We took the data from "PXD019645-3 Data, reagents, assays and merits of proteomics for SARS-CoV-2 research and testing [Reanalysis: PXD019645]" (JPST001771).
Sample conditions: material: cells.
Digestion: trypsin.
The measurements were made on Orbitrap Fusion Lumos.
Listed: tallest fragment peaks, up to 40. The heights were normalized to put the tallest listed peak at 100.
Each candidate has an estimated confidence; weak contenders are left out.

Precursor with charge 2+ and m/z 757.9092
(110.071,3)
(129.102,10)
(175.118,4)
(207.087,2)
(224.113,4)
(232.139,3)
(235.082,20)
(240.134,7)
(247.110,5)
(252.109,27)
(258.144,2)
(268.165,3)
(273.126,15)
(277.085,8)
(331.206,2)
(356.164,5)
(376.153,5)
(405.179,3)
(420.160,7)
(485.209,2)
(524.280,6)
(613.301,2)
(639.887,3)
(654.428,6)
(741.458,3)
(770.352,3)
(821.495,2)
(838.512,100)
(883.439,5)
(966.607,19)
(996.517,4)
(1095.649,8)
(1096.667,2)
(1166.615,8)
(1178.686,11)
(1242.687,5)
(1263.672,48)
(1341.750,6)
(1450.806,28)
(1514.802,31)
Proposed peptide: [+42.0106]-MVM[+15.9949]EKPSPLLVGR (near certain, 99%)
Elemental formula: C66H115N17O19S2; Monoisotopic mass: 1513.7997 Da; Precursor error: +2.8 ppm; Matched intensity: 59%; Backbone bonds with an ion: 10 of 12; Residues the ladder does not order: P8-L10
Assignments: 175.118 -> y1 +R | 232.139 -> y2 +G | 331.206 -> y3 +V | 654.428 -> y6 +PLL | 741.458 -> y7 +S | 838.512 -> y8 +P | 966.607 -> y9 +K | 1095.649 -> y10 +E | 1242.687 -> y11 +M[+15.9949] | 1341.750 -> y12 +V | 273.126 -> b2 +[+42.0106]-MV | 420.160 -> b3 +M[+15.9949] | 1178.686 -> y11-CH4SO | 356.164 -> b3-CH4SO | 613.301 -> b5-CH4SO | 1514.802 -> p | 240.134 -> internal-EK-H2O | 247.110 -> internal-VM[+15.9949] | 258.144 -> internal-EK | 277.085 -> internal-M[+15.9949]E | 376.153 -> internal-VM[+15.9949]E | 405.179 -> internal-M[+15.9949]EK